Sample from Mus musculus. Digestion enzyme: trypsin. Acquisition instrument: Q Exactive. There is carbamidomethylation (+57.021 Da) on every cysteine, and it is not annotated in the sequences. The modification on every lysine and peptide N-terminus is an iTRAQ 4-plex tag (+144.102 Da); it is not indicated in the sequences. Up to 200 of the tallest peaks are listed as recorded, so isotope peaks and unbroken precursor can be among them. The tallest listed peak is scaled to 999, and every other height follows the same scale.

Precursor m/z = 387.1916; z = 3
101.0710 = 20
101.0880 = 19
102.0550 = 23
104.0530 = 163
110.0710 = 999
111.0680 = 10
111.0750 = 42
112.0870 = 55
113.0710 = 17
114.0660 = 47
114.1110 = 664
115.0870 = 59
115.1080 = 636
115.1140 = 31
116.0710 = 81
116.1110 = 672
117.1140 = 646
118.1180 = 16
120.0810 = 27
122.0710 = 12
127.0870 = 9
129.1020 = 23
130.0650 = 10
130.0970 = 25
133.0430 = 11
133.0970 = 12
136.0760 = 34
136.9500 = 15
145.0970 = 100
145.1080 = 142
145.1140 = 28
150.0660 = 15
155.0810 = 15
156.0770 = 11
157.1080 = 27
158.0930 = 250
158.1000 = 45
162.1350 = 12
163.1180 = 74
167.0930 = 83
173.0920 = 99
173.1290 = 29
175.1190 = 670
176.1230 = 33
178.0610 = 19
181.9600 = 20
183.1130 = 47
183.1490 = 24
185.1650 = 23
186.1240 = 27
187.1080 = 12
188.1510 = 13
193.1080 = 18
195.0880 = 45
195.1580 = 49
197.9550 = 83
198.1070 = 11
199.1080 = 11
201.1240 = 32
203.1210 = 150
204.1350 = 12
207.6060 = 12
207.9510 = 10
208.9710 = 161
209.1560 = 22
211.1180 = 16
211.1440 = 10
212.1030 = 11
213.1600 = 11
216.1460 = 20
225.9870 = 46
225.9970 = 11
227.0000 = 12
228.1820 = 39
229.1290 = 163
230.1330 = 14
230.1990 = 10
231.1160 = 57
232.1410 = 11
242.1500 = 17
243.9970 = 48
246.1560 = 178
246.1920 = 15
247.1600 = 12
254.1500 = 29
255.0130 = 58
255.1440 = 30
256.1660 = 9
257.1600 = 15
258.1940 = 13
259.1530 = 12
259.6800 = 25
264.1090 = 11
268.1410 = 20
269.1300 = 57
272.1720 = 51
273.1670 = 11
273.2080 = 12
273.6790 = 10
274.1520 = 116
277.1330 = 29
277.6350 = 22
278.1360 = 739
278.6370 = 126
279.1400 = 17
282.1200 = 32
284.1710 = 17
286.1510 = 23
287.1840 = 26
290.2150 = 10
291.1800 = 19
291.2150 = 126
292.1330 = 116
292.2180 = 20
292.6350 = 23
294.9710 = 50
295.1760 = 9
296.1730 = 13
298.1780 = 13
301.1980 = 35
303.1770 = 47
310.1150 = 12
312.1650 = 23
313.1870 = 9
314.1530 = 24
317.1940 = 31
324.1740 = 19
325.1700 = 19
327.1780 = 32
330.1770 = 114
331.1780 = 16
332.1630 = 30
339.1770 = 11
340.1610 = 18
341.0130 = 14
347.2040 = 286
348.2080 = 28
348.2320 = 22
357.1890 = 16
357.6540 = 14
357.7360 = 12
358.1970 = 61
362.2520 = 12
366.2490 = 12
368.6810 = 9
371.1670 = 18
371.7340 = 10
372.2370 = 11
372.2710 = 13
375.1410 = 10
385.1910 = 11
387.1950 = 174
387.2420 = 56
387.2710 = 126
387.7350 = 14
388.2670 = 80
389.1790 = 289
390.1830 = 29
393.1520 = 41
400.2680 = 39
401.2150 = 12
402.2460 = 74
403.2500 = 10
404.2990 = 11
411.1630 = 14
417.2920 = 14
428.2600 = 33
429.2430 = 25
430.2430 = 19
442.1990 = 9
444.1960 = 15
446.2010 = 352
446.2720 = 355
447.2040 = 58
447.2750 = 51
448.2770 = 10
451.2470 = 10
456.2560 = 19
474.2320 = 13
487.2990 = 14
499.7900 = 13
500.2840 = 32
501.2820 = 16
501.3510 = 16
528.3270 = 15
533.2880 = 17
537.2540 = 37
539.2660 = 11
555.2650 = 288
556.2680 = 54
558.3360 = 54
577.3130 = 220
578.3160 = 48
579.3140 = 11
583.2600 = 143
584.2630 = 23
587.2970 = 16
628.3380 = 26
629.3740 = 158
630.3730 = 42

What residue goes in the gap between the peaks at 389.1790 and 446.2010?
The two peaks differ by 57.0220; this matches glycine (G), residue mass 57.0215.

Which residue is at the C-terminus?
Arginine, R.

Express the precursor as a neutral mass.
1158.553 Da, where the mass equals 3 times (m/z − 1.00728).

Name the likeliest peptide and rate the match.
EDGHMVTAR, probability 0.99

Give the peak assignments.
175.1190: y1, 246.1560: y2, 347.2040: y3, 446.2720: y4, 577.3130: y5, 274.1520: b1, 389.1790: b2, 446.2010: b3, 583.2600: b4, 292.1330: b4²⁺, 357.6540: b5²⁺, 157.1080: y1-H2O, 158.0930: y1-NH3, 229.1290: y2-NH3, 330.1770: y3-NH3, 428.2600: y4-H2O, 429.2430: y4-NH3, 371.1670: b2-H2O, 555.2650: a4, 387.1950: p³⁺, 145.0970: internal TA-CO, 155.0810: internal TA-H2O, 167.0930: internal GH-CO, 173.0920: internal TA, 173.1290: internal VT-CO, 183.1130: internal VT-H2O, 195.0880: internal GH, 201.1240: internal VT, 203.1210: internal MV-CO, 231.1160: internal MV, 310.1150: internal DGH, 314.1530: internal MVT-H2O, 332.1630: internal MVT, 102.0550: imm(E), 104.0530: imm(M), 110.0710: imm(H), 112.0870: imm(R-NH3), 145.1080: cleaved tag, 114.1110: reporter, 115.1080: reporter, 115.1140: reporter, 116.1110: reporter, 117.1140: reporter, 111.0750: imm(H) M+1, 118.1180: reporter M+1, 176.1230: y1 M+1, 230.1330: y2-NH3 M+1, 247.1600: y2 M+1, 292.6350: b4²⁺ M+1, 331.1780: y3-NH3 M+1, 348.2080: y3 M+1, 390.1830: b2 M+1, 447.2040: b3 M+1, 447.2750: y4 M+1, 448.2770: y4 M+2, 556.2680: a4 M+1, 578.3160: y5 M+1, 579.3140: y5 M+2, 584.2630: b4 M+1